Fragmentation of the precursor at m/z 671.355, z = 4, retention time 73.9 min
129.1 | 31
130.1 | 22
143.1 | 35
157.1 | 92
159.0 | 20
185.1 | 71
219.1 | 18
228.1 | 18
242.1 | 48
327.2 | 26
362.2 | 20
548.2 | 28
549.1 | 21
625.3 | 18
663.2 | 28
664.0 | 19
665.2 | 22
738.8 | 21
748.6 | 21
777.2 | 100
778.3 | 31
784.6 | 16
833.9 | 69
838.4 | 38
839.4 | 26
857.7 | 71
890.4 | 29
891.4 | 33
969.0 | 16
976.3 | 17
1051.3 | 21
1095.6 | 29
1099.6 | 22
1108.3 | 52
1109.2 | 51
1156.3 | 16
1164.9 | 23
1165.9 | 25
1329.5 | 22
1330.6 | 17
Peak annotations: y3 (362.2), y4 (548.2), y5 (663.2), y6 (777.2), y7 (890.4), y11 (1329.5), y11^2 (665.2), y17^2 (1051.3), y18^2 (1108.3), y19^2 (1164.9), y21^3 (833.9), b2 (185.1), b3 (242.1), y1-18 (129.1), a2 (157.1), a4 (327.2), immonium W (159.0), y6+i (778.3), y11+i (1330.6)
Shortlist:
- LAGIINFQRPKDPNDLLNDWSQK	firm, 99%
Modified residues: none | Calculated monoisotopic mass: 2681.3925 Da | Intensity explained: 57%

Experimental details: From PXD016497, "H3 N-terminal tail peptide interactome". The sample comes from Xenopus laevis. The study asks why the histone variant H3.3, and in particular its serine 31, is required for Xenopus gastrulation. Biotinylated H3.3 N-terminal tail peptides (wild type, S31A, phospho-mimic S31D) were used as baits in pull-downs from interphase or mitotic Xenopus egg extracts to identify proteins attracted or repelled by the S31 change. Sample conditions: material: egg extract; extract: biotinylated H3.3 N-terminal tail peptide pull-down, streptavidin beads. The proteins were cleaved with trypsin. Data were collected with HCD fragmentation on Orbitrap Fusion. Fragment m/z values are accurate only to about 0.5.